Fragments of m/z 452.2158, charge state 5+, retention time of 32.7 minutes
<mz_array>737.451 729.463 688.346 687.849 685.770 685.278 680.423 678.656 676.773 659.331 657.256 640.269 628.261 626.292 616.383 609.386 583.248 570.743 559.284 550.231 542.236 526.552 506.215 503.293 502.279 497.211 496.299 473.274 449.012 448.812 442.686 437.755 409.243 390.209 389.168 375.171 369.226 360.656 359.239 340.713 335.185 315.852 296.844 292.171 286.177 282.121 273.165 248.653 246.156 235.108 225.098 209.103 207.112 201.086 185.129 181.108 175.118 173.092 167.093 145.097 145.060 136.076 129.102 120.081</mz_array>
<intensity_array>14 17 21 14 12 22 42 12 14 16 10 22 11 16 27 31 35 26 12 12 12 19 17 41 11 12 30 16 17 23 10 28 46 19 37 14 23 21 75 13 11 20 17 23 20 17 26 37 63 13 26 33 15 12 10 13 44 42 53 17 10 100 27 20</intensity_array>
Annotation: 175.12 (y_1 +R), 246.16 (y_2 +A), 359.24 (y_3 +L), 496.30 (y_4 +H), 248.65 (y_4 2+), 609.39 (y_5 +L), 680.42 (y_6 +A), 340.71 (y_6 2+), 409.24 (y_7 2+ +H), 273.17 (y_7 3+), 296.84 (y_8 3+ +A), 502.28 (y_9 2+ +D), 335.19 (y_9 3+), 659.33 (y_12 2+ +AEN), 626.29 (y_16 3+), 225.10 (b_2 +HS), 282.12 (b_3 +G), 583.25 (b_6 +VSD), 389.17 (b_7 2+ +H[Carbamidomethyl]), 506.22 (b_9 2+ +YA), 570.74 (b_10 2+ +E), 685.28 (b_12 2+ +ND), 526.55 (b_14 3+ +AH), 550.23 (b_15 3+ +A), 497.21 (b_9-H2O 2+), 448.81 (precursor-NH3 5+), 145.06 (internal SG), 173.09 (internal AE-CO), 181.11 (internal AH-CO), 185.13 (internal AL), 201.09 (internal AE), 207.11 (internal YA-CO), 209.10 (internal AH), 235.11 (internal YA), 136.08 (imm. Y), 449.01 (precursor-NH3 5+ 13C)
Candidate: HSGVSDH[Carbamidomethyl]YAENDAHALHLAR
Est. probability: 0.30
Other candidates: HSGVSD[Carbamidomethyl]HYAENDAHALHLAR (confidence 0.15); H[Carbamidomethyl]SGVSDHYAENDAHALHLAR (confidence 0.10); [Carbamidomethyl]-HSGVSDHYAENDAHALHLAR (confidence 0.10); anything else (confidence 0.35)
The peaks do not settle the modification site.

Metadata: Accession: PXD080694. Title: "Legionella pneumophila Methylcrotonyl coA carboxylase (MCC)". Species listed for the study: Legionella pneumophila subsp. pneumophila and Legionella pneumophila subsp. pneumophila str. Philadelphia 1. StrepXT affinity purification, SDS-PAGE, gel band excision, digestion, LC-MS/MS on Orbitrap Exploris 240. Sample details: strain: Philadelphia 1 (ATCC 33152); extract: StrepXT affinity purification, SDS-PAGE gel band. Protease used: trypsin. Data were collected on Orbitrap Exploris 240.